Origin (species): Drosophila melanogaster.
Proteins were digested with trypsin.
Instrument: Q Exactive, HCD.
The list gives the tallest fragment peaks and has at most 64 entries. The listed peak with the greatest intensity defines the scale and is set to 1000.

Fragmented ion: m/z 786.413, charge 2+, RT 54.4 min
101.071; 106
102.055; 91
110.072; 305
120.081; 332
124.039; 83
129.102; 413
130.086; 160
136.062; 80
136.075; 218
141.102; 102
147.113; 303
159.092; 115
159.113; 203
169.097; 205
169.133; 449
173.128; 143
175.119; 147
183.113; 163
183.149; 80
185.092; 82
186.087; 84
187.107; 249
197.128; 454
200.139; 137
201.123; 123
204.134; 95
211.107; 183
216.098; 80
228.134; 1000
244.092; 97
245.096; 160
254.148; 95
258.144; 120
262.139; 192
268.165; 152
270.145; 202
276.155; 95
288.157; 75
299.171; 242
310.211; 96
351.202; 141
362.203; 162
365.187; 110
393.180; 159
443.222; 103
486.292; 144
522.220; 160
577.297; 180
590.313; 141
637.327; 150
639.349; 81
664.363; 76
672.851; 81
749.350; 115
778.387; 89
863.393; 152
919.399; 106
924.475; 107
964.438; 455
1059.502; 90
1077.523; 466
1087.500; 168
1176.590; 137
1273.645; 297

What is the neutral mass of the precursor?
1570.811 Da, i.e. (m/z − 1.00728) × 2.

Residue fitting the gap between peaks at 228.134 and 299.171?
That is a gap of 71.037, so it matches alanine (A) (residue mass 71.037).

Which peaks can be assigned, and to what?
mz,ion
147.113,y1+
262.139,y2+
393.180,y3+
522.220,y4+
749.350,y6+
863.393,y7+
964.438,y8+
1077.523,y9+
1176.590,y10+
1273.645,y11+
637.327,y11++
672.851,y12++
228.134,b2+
299.171,b3+
129.102,y1-H2O+
130.086,y1-NH3+
211.107,b2-NH3+
200.139,a2+
268.165,internal-APV
310.211,internal-PVI
443.222,internal-ITNN
639.349,internal-PVITNN
102.055,imm(E)

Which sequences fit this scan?
1. LNAPVITNNIEMDK (prob. 90%)

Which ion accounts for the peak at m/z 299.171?
The peak at m/z 299.171 belongs to b3+, i.e. the first 3 residues (LNA), charge 1+.